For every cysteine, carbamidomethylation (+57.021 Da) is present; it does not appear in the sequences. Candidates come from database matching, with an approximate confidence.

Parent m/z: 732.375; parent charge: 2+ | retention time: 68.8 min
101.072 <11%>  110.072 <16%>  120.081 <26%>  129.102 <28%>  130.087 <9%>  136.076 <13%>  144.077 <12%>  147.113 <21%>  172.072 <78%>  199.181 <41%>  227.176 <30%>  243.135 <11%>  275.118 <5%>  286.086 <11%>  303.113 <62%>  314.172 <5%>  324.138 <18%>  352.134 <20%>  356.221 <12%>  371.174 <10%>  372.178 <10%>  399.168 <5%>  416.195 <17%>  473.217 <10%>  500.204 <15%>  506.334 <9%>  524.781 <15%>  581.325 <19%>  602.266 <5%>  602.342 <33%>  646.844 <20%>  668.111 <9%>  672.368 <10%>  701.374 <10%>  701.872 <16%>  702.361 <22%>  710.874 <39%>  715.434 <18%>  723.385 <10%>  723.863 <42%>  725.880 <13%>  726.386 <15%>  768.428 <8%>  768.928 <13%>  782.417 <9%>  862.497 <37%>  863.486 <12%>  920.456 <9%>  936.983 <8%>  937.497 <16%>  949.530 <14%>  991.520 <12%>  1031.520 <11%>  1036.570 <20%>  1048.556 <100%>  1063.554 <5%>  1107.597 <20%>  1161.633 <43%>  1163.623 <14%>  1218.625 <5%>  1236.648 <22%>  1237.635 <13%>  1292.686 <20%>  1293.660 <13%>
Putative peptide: [Carbamyl]-QMIGEFLGNRQK
Posterior probability: 0.99
Calculated mass: 1462.7351 Da
Intensity explained: 55%
Cleavages seen: 8 of 11
Neutral mass: 1462.735 Da
Stretches of unproven order: G8-Q11
Identified fragments:
- y9, 1048.556
- b1, 172.072
- b2, 303.113
- y10, 1161.633
- prec-NH3++, 723.863
- y7, 862.497
- y5, 602.342
- y1-H2O, 129.102
- Imm-F, 120.081
- y1, 147.113
- y11++, 646.844
- y11, 1292.686
- y10++, 581.325
- y6, 715.434
- b3, 416.195
- y9++, 524.781
- y8, 991.520
- a1, 144.077
- Imm-Q, 101.072
- b2-NH3, 286.086
- y9-NH3, 1031.520
- b4, 473.217
- y1-NH3, 130.087
- b5, 602.266
- b3-NH3, 399.168
- a2, 275.118

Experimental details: The sample derives from Homo sapiens. Recorded for this sample: strain: U2OS; treatment: untreated; time: 0 h; extract: His10-SUMO-2 conjugate purification (denaturing). Proteins were proteolysed with trypsin. Fragmentation mode: HCD.